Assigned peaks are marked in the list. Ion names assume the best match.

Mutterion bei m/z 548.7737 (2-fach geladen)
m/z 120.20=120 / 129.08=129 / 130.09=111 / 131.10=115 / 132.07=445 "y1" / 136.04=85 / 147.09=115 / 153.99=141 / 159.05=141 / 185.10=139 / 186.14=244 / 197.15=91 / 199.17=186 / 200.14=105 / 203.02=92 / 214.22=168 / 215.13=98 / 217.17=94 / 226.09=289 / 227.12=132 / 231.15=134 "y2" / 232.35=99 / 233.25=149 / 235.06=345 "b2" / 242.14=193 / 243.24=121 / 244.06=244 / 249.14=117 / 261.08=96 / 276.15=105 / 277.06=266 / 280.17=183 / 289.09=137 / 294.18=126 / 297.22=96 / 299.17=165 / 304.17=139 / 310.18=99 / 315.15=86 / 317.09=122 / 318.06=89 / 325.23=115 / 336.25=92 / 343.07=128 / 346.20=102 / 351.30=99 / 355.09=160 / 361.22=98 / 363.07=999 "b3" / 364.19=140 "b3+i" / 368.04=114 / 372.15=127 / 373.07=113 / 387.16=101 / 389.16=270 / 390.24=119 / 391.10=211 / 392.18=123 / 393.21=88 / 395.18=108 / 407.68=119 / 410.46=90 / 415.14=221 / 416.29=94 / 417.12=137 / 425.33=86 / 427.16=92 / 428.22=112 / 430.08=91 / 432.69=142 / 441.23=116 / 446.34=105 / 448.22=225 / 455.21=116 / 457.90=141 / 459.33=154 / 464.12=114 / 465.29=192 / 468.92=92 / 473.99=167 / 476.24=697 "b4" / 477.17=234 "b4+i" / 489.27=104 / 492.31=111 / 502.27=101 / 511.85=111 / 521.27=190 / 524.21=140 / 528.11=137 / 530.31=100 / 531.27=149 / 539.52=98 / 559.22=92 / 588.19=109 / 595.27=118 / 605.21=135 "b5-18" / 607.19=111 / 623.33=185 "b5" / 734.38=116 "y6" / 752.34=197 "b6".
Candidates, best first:
  SM(ox)QLFENVI (99%)
Calculated monoisotopic mass: 1095.5270 Da | Share of listed intensity explained: 24% | Bonds covered: 7 of 8

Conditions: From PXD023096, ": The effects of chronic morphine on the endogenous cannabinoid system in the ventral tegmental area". Sampled organism(s): Rattus norvegicus. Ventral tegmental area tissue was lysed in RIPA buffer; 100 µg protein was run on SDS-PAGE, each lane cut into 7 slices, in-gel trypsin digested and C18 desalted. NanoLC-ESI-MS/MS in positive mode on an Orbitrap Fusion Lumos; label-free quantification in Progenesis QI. Sample details: strain: Sprague Dawley; material: ventral tegmental area tissue; extract: RIPA lysate, SDS-PAGE in-gel trypsin digest. The instrument used was Orbitrap Fusion Lumos. Expect fragment mass errors of up to 0.5 m/z.